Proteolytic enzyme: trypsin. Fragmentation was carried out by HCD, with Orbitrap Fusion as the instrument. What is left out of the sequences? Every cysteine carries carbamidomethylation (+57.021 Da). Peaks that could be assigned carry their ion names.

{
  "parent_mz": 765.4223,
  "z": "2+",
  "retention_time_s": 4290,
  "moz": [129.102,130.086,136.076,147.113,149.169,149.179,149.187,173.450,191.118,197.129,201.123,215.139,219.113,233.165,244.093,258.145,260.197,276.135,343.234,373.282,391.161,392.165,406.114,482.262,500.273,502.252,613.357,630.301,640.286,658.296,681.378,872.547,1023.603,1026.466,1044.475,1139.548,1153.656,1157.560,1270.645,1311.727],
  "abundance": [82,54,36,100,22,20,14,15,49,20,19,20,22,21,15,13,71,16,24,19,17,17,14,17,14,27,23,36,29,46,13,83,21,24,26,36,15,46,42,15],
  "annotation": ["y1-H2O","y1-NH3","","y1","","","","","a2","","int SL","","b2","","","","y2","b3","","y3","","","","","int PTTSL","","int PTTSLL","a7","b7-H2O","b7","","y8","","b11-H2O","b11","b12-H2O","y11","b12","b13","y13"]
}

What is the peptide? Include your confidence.
AFGTGSHPTTSLLLK 99%

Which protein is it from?
Ribosomal protein L11 methyltransferase (prmA, Q8R6G7), residues 151 to 165.

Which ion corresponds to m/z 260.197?
Assignment for m/z 260.197: y2, i.e. the last 2 residues (LK), charge 1+.

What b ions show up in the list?
b2, b3, b7, b11, b12 and b13.